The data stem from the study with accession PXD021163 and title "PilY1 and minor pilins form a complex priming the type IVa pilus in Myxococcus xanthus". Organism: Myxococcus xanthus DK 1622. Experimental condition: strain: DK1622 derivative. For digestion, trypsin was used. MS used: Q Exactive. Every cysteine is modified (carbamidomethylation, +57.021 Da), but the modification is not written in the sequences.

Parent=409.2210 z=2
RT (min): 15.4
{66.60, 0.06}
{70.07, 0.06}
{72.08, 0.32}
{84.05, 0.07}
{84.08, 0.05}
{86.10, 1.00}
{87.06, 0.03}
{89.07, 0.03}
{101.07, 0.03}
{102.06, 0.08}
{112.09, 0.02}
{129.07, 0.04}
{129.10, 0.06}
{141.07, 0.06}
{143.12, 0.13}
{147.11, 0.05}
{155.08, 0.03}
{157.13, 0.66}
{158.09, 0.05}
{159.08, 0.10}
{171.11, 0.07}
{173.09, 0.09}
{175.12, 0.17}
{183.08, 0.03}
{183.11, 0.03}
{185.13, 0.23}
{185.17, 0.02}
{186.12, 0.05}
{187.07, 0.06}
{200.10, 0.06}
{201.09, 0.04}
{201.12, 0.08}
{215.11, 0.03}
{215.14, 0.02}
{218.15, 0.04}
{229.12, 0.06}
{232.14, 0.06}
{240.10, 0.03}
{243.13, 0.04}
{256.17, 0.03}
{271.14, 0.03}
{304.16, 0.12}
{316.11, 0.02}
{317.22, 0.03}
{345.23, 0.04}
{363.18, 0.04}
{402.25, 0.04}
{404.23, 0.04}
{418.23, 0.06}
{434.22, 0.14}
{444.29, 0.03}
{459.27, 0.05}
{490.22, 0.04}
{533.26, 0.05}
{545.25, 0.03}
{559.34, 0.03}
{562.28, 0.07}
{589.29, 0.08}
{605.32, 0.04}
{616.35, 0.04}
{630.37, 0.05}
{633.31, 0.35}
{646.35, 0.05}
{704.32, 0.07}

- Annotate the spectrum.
  84.05 is imm Q-NH3 | 86.10 is imm L/I | 101.07 is imm Q | 112.09 is imm R-NH3 | 157.13 is a2 | 158.09 is y1-NH3 | 175.12 is y1 | 185.13 is b2 | 200.10 is int(AQ) | 215.11 is y2-NH3 | 232.14 is y2 | 256.17 is b3 | 271.14 is int(AQA) | 363.18 is y3 | 434.22 is y4 | 545.25 is y5-NH3 | 562.28 is y5 | 633.31 is y6

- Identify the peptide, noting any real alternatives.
  AIAQAMGR, confident

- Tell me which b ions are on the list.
  b2 and b3.

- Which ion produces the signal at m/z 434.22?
  What appears at m/z 434.22 is y4, namely the last 4 residues (AMGR), charge 1+.